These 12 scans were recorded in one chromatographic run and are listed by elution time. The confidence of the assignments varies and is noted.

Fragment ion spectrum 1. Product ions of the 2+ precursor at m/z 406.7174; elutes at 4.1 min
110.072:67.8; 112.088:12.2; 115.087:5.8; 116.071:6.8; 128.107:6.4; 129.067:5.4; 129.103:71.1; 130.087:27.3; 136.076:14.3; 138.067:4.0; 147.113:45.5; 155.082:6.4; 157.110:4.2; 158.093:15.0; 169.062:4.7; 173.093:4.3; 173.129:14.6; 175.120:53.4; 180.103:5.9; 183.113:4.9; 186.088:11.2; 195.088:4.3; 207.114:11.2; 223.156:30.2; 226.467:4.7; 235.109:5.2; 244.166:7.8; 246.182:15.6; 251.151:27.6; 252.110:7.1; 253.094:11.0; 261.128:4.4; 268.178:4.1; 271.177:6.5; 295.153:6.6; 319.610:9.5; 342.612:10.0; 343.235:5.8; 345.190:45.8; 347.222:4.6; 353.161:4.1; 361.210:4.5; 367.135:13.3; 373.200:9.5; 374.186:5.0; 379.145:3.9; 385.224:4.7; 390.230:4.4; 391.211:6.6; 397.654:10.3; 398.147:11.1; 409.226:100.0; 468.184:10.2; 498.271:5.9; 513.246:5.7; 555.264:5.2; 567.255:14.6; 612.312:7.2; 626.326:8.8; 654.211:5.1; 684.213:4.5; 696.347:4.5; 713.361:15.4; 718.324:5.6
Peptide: VTNHDVK
Assignment confidence: secure
Competing matches: -
Modified residues: none | Molecular formula: C34H57N11O12 | Mass error: +1.8 ppm | Matched intensity: 36% | Bonds covered: 6 of 6 | Neutral mass: 811.420 Da | Residues whose order the peaks leave open: none
Interpreted peaks: imm. H 110.07, y1-H2O 129.10, y1-NH3 130.09, y1 147.11, a2 173.13, b2-H2O 183.11, y2 246.18, internal TNH 353.16, y3 361.21, internal NHD 367.14, internal TNHD 468.18, y4 498.27, b5 567.26, y5 612.31, y6 713.36

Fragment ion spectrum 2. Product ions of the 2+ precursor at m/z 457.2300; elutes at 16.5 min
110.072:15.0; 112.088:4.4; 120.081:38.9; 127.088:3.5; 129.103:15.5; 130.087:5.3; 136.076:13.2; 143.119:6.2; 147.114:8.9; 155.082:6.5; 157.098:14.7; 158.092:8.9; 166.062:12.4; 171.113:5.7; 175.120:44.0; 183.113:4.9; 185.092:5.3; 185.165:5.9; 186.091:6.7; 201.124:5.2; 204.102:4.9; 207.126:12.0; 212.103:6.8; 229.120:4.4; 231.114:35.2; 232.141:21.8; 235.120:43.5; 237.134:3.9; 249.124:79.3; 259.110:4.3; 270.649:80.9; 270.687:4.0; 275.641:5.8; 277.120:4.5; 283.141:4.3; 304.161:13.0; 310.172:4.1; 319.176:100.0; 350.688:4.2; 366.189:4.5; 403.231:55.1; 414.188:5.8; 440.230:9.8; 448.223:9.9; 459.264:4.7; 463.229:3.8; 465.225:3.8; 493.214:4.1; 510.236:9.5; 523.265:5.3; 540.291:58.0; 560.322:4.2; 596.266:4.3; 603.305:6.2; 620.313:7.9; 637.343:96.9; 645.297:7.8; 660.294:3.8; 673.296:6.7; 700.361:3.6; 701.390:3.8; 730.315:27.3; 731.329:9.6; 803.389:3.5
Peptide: EFPHVER
Assignment confidence: probable
Competing matches: -
Modified residues: none | Molecular formula: C41H60N12O12 | Mass error: +0.1 ppm | Matched intensity: 68% | Bonds covered: 5 of 6 | Neutral mass: 912.445 Da | Residues whose order the peaks leave open: E1-F2
Interpreted peaks: imm. H 110.07, imm. R-NH3 112.09, imm. F 120.08, y1-NH3 158.09, y1 175.12, internal VE-CO 201.12, internal PH-CO 207.13, internal VE 229.12, internal PH 235.12, internal HV 237.13, a2 249.12, b2-H2O 259.11, y4 2+ 270.65, b2 277.12, y2 304.16, y5-H2O 2+ 310.17, y5 2+ 319.18, y3 403.23, p-H2O 2+ 448.22, internal PHVE 463.23, y4-NH3 523.27, y4 540.29, y5-NH3 620.31, y5 637.34

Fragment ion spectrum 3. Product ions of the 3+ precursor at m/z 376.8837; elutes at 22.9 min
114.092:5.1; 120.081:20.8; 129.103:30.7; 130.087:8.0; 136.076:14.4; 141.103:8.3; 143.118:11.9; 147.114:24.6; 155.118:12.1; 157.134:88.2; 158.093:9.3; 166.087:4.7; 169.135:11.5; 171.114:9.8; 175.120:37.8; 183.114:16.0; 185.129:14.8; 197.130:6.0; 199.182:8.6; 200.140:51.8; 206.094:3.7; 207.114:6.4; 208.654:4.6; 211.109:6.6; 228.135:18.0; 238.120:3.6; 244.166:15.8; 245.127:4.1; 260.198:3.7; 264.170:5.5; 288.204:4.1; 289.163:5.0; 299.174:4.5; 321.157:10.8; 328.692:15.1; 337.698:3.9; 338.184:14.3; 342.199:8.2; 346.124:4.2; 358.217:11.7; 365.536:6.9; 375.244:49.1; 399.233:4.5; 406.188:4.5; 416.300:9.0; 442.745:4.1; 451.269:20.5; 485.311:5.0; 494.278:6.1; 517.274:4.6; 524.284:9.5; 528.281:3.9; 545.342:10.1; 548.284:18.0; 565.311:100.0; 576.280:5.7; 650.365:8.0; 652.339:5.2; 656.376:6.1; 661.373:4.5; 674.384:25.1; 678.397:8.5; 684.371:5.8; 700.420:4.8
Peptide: unknown
Neutral mass: 1127.629 Da

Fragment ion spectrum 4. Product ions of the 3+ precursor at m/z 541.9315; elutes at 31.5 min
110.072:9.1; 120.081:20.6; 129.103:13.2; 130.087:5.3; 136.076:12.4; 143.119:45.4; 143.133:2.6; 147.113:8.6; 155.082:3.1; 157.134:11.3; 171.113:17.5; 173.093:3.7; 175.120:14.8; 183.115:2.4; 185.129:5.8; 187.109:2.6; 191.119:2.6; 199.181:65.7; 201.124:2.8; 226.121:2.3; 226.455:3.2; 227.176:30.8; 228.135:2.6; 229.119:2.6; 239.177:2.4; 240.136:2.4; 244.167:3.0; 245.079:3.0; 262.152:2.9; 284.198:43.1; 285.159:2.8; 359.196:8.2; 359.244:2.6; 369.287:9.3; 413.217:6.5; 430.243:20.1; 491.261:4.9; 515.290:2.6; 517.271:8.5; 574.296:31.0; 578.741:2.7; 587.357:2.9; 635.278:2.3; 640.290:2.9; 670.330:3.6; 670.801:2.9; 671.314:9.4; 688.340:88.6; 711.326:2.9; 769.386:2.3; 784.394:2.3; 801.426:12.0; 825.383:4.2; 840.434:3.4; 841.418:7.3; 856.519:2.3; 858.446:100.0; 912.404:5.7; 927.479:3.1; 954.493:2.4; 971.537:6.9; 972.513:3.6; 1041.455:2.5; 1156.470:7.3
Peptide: unknown
Neutral mass: 1622.773 Da
Several fragments fit a peptide of similar m/z: LLGINGSPASR (2+), giving y1 175.12, b2 227.18, y2 262.15, b3 284.20, y4 430.24, y5 517.27, y6 574.30, y7 688.34, y8 801.43, y9 858.45

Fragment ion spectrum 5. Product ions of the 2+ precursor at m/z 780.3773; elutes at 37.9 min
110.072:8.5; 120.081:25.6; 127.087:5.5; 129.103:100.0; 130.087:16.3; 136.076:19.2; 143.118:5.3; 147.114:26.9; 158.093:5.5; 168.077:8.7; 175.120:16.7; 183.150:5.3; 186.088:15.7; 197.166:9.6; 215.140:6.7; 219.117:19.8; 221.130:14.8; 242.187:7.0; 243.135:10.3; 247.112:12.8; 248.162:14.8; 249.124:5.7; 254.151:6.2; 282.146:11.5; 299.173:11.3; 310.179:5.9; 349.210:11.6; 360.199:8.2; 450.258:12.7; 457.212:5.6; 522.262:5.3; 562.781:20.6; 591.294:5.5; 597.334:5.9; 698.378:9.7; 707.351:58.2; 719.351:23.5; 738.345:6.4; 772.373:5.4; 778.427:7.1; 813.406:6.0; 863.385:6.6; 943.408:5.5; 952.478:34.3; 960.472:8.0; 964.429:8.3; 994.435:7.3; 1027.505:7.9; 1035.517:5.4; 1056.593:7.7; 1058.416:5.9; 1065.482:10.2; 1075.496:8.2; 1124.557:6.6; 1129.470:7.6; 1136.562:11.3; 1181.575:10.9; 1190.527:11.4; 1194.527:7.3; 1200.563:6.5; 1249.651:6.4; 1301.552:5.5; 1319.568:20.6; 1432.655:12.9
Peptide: KLENDFDTFTTTK
Assignment confidence: probable
Competing matches: -
Modified residues: none | Molecular formula: C69H106N16O25 | Mass error: -7.3 ppm | Matched intensity: 33% | Bonds covered: 10 of 12 | Neutral mass: 1558.740 Da | Residues whose order the peaks leave open: K1-L2, E3-N4
Interpreted peaks: imm. F 120.08, y1-H2O 129.10, y1-NH3 130.09, y1 147.11, b2 242.19, y2 248.16, y3 349.21, y4 450.26, y5 597.33, y6 698.38, y7 813.41, y8 960.47, y9 1075.50, b10-NH3 1194.53, y11-NH3 1301.55

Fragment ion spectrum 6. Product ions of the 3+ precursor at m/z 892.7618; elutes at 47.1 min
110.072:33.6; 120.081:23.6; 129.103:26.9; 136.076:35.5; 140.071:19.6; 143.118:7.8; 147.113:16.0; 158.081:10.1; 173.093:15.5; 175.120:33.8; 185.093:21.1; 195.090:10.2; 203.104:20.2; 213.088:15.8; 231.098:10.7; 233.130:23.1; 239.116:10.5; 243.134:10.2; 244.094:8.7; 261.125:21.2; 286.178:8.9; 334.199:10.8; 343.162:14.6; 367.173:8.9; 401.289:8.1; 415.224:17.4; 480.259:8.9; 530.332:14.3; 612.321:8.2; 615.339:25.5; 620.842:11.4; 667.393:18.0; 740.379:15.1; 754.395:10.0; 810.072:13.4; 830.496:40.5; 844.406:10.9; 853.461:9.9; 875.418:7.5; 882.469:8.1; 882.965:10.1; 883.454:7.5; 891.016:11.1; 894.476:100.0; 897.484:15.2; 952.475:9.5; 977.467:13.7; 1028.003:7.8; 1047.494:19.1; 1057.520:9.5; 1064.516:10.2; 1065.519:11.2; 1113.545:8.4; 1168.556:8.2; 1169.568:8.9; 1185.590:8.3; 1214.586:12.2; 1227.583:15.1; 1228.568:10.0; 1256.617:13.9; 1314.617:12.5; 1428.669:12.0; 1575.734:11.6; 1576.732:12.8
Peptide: unidentified
Neutral mass: 2675.264 Da

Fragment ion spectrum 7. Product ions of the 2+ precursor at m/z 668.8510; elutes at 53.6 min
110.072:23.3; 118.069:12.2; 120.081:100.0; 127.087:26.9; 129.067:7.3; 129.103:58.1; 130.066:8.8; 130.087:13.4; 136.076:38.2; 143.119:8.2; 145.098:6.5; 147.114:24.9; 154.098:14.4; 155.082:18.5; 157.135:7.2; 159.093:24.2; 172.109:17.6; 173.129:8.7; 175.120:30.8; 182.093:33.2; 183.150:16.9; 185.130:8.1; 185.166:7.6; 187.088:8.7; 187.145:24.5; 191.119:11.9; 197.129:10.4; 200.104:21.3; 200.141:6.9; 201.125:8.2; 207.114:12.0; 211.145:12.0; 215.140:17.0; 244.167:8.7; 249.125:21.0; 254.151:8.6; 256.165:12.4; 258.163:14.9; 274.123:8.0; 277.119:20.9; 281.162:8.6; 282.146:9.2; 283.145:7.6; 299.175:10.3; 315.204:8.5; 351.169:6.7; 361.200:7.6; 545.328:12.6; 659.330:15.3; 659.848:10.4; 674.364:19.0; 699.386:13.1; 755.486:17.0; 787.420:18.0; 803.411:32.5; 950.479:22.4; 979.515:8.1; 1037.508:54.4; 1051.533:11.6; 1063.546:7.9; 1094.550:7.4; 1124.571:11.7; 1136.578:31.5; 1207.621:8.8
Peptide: VWDALNQLYSK
Assignment confidence: outside chance
Competing matches: -
Neutral mass: 1335.687 Da
Interpreted peaks: y1-H2O 129.10, y1-NH3 130.09, imm. Y 136.08, y1 147.11, imm. W 159.09, a2 258.16, p-H2O 2+ 659.85, y9 1051.53

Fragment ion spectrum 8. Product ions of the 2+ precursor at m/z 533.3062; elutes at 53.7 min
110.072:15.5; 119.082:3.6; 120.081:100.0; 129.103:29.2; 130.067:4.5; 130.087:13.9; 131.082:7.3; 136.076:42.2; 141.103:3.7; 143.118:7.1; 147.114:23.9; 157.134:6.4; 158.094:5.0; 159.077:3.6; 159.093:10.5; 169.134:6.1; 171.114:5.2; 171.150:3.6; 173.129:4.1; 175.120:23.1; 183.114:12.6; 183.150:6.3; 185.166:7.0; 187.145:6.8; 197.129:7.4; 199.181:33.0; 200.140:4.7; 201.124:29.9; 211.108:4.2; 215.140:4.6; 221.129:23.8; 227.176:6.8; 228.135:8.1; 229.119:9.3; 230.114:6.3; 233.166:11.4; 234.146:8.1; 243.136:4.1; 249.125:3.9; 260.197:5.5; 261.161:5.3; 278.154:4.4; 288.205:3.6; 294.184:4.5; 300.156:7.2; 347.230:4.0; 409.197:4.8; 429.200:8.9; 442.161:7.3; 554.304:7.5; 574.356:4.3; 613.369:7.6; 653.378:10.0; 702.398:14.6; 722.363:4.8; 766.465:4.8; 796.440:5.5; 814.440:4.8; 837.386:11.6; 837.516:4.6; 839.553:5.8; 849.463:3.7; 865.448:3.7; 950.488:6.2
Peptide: ELGELVHLR
Assignment confidence: uncertain
Competing matches: -
Neutral mass: 1064.598 Da
Interpreted peaks: imm. H 110.07, y1-NH3 158.09, y1 175.12, a2 215.14, b2 243.14, y2 288.21, b3 300.16, b4 429.20, y6 766.47

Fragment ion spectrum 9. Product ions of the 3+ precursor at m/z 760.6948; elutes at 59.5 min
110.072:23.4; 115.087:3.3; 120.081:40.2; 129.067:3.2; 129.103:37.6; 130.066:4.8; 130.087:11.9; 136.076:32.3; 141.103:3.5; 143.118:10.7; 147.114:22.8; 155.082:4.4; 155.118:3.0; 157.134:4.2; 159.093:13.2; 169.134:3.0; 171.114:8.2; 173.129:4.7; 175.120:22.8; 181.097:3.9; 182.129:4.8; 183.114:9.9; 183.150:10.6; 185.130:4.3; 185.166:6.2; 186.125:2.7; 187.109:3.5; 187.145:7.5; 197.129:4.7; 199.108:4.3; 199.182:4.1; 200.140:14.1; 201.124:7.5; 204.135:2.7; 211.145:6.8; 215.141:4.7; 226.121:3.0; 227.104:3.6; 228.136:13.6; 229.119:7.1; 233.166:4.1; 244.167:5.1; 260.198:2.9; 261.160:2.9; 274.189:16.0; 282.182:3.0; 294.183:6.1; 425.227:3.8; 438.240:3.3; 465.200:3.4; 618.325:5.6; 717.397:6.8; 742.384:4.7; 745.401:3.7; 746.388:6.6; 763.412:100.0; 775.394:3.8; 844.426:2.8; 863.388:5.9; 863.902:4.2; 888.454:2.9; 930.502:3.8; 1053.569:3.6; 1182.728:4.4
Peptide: QVIDVPTEHDQEMSFVMFK
Assignment confidence: favoured
Competing matches: -
Neutral mass: 2279.063 Da
Interpreted peaks: imm. H 110.07, imm. F 120.08, y1-H2O 129.10, y1-NH3 130.09, y1 147.11, a2 200.14, b2 228.14, y2 294.18, y3 425.23, b4-H2O 438.24, y14 2+ 863.39

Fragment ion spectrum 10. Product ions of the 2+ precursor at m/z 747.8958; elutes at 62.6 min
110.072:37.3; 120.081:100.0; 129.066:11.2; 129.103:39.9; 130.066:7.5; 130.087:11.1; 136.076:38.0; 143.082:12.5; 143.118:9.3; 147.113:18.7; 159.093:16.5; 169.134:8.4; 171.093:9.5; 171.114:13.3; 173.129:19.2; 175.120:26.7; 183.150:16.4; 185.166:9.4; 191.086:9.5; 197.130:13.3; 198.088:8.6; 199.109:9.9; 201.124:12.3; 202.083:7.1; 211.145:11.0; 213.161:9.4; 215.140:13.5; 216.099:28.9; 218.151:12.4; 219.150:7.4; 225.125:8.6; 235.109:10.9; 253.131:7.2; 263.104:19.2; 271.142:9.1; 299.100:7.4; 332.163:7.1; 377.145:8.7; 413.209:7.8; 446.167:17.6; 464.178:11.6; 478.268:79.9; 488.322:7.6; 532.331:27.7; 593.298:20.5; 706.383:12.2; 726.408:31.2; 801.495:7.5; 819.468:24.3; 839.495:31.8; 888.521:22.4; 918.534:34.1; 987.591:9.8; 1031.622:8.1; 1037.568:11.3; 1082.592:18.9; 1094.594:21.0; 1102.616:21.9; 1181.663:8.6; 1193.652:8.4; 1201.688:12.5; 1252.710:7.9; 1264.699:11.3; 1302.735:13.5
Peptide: FDNSIVLIDPYAK
Assignment confidence: secure
Competing matches: -
Modified residues: none | Molecular formula: C70H107N15O21 | Mass error: +0.3 ppm | Matched intensity: 44% | Bonds covered: 10 of 12 | Neutral mass: 1493.777 Da | Residues whose order the peaks leave open: F1-D2, P10-Y11
Interpreted peaks: imm. F 120.08, y1-H2O 129.10, y1-NH3 130.09, imm. Y 136.08, y1 147.11, y2-NH3 201.12, y2 218.15, a2 235.11, b2 263.10, internal PYA 332.16, b3 377.15, b4-H2O 446.17, b4 464.18, y4 478.27, y5 593.30, y6 706.38, y7 819.47, y8 918.53, y9 1031.62

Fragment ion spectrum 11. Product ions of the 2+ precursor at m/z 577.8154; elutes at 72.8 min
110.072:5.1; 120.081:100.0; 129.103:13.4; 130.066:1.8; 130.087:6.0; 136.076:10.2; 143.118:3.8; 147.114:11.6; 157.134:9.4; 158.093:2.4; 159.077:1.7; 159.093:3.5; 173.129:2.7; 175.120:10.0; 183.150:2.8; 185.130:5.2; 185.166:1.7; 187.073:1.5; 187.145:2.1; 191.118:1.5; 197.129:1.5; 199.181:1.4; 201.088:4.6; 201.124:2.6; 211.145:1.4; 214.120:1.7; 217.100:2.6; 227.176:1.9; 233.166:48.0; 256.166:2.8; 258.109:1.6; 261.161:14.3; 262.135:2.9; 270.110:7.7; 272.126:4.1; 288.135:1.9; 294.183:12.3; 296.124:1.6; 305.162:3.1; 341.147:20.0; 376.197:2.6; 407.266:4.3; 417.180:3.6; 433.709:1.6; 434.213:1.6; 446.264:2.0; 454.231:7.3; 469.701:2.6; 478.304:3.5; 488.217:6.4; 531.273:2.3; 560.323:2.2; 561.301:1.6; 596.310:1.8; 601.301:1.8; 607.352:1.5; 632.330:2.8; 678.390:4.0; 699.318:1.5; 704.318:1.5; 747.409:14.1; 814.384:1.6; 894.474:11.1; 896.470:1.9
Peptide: none found
Neutral mass: 1153.616 Da

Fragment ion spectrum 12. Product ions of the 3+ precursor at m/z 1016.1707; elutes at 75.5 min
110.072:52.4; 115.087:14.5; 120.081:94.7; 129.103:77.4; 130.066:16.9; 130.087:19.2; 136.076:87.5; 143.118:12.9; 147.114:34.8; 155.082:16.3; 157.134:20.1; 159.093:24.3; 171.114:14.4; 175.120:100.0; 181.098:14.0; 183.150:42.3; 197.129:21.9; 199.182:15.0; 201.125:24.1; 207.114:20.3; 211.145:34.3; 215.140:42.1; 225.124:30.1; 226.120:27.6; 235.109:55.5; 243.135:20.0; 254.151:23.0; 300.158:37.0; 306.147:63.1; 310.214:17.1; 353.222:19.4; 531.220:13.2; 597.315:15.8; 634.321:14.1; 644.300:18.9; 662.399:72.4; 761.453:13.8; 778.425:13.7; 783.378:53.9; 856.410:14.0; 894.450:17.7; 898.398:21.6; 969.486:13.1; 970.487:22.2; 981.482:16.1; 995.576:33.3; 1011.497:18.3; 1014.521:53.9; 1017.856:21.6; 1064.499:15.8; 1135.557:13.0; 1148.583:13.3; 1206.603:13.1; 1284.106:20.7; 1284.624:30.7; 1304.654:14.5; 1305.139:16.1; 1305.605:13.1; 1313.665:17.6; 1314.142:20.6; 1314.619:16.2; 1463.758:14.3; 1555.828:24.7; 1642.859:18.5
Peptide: unknown
Neutral mass: 3045.490 Da

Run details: Proteins were digested with trypsin. Fragmentation method: HCD.